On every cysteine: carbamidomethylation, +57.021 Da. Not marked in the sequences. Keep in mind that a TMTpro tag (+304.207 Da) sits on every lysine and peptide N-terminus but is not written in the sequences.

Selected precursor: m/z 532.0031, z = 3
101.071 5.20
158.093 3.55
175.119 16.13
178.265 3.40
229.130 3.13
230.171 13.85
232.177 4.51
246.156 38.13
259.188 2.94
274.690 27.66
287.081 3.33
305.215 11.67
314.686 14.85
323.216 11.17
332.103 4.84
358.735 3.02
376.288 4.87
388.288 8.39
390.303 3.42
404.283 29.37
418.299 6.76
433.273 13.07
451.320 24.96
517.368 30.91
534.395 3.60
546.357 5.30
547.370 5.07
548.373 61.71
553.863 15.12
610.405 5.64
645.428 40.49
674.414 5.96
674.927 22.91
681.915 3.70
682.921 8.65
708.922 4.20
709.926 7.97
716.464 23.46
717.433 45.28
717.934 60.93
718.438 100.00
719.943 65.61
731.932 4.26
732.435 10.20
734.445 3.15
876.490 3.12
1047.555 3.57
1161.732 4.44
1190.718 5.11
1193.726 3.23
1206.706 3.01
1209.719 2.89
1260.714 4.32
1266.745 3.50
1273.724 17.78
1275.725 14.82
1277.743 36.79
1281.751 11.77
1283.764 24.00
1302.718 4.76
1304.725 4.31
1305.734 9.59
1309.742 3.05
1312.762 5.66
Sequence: QIQKLEAR (uncertain); or QLQKLEAR (uncertain)
The sequence fits with Ile and with Leu.
Neutral mass: 1592.987 Da
Matched peaks for the leading candidate:
246.156	y2
674.927	b6^2+
175.119	y1
553.863	b4^2+
433.273	b1
305.215	intact tag
674.414	b3
610.405	b5^2+
546.357	b2
101.071	immonium Q
1161.732	y7
158.093	y1-17
229.130	y2-17
Further peaks fit a co-eluting peptide: VIQACGNPK [z=3] - y1 451.320, b2 517.368, y2 548.373, b3 645.428, b4 716.464, b5 876.490, b7 1047.555

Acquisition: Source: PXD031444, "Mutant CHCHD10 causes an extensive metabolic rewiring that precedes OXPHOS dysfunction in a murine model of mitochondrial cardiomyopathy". The sample is from Mus musculus. Recorded for this sample: material: heart. The proteins underwent trypsin digestion. Precursors were fragmented using HCD; instrument: Orbitrap Fusion Lumos.